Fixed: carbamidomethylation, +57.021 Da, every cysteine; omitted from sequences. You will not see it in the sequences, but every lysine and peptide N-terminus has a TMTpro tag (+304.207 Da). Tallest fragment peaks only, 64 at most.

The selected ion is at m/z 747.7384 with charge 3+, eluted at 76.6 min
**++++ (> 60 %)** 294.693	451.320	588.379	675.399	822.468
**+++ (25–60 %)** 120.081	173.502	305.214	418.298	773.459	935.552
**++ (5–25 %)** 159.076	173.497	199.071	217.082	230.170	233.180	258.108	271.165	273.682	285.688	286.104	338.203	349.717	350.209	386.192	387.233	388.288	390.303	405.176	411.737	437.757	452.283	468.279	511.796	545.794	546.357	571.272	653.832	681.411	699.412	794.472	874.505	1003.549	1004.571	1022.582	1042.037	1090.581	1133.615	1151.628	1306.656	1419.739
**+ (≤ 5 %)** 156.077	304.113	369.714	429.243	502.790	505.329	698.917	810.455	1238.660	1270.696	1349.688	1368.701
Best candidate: IQEFLSESETGQHK
Probability: 0.99
Modified residues: only the fixed ones
Elemental formula: C86[13C]14H159N21[15N]4O32
Theoretical neutral mass: 2240.1934 Da
Bond coverage: 12 of 13
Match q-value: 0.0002
Protein match: Spectrin repeat containing nuclear envelope protein 1 (Syne1, A0ABK0LEP2)
Taxon: Rattus norvegicus
Annotated peaks: 451.320 -> y1, 675.399 -> b3, 294.693 -> y2²⁺, 588.379 -> y2, 822.468 -> b4, 418.298 -> b1, 935.552 -> b5, 305.214 -> tag ion, 120.081 -> imm. F, 773.459 -> y4, 437.757 -> y5²⁺, 546.357 -> b2, 874.505 -> y5, 390.303 -> a1, 1306.656 -> y9, 350.209 -> y3-NH3²⁺, 545.794 -> y7²⁺, 217.082 -> internal SE, 1090.581 -> y7, 1151.628 -> b7, 387.233 -> y4²⁺, 1022.582 -> b6, 794.472 -> a4, 699.412 -> y3-NH3, 1003.549 -> y6, 258.108 -> internal QE, 1133.615 -> b7-H2O, 1004.571 -> b6-H2O, 653.832 -> y9²⁺, 1419.739 -> y10, 199.071 -> internal SE-H2O, 405.176 -> internal QEF, 159.076 -> internal TG, 286.104 -> internal SES-H2O, 429.243 -> y5-NH3²⁺, 1349.688 -> b9-H2O, 1238.660 -> b8, 304.113 -> internal SES

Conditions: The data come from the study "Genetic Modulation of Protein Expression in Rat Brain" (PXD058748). Organism(s): Rattus norvegicus. Conditions of this sample: material: whole brain. Proteins were digested with trypsin. Which instrument and fragmentation? Orbitrap Fusion and HCD.